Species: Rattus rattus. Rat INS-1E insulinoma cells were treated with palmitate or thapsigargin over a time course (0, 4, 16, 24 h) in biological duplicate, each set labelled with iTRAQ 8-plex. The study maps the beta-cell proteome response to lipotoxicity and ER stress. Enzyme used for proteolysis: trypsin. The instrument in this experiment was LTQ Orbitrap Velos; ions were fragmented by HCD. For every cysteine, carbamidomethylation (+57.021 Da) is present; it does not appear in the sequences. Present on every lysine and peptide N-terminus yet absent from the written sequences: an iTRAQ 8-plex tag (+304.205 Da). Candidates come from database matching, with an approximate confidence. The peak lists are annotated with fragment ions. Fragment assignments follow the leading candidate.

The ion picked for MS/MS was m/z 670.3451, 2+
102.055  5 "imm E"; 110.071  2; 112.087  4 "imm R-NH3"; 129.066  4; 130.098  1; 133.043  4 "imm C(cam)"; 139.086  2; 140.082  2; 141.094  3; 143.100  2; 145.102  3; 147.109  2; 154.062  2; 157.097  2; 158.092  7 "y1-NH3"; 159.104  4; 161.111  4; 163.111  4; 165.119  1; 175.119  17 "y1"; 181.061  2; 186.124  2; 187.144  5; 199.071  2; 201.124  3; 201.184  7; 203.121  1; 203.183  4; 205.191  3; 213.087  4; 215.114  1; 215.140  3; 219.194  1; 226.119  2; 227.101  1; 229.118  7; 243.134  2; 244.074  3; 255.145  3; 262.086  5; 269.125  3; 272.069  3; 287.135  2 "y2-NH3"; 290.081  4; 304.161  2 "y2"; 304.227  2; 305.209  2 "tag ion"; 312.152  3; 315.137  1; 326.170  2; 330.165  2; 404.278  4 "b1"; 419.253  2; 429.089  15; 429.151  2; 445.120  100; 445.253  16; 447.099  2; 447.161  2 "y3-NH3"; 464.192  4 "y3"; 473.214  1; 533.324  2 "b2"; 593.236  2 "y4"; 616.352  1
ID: VETLECER
Match probability: 90%
Molecular formula: C48[13C]7H94N15[15N]O20S | Monoisotopic mass: 1338.6756 Da | Mass error: +0.0 ppm | Share of listed intensity explained: 18% | Backbone bonds with an ion: 6 of 7 | Protein: Nuclear mitotic apparatus protein 1 (Numa1, F1LW91) | Location: 434-441 | Precursor neutral mass: 1338.676 Da | Order not shown by the fragments: T3-L4